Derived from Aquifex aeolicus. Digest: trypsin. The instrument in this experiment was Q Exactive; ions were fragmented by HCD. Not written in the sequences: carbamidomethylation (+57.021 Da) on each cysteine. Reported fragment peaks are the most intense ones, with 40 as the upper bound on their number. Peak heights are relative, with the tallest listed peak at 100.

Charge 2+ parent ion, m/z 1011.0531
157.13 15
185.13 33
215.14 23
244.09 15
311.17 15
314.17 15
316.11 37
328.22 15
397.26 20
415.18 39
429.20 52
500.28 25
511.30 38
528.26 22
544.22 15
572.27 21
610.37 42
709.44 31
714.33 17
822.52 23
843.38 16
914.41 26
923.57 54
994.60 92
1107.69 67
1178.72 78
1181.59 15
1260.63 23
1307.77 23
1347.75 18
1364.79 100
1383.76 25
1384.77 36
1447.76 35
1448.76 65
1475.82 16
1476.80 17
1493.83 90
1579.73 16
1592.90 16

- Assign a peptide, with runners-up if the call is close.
  IAEDVEGEALATLVVNHIK [0.99]

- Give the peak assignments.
  y(3)	397.26
y(4)	511.30
y(5)	610.37
y(6)	709.44
y(7)	822.52
y(8)	923.57
y(9)	994.60
y(10)	1107.69
y(11)	1178.72
y(12)	1307.77
y(13)	1364.79
y(14)	1493.83
y(15)	1592.90
b(2)	185.13
b(3)	314.17
b(4)	429.20
b(5)	528.26
b(7)	714.33
b(8)	843.38
b(9)	914.41
y(13)-NH3	1347.75
y(14)-H2O	1475.82
y(14)-NH3	1476.80
a(2)	157.13
int(TL)	215.14
int(AED)	316.11
int(AEDV)	415.18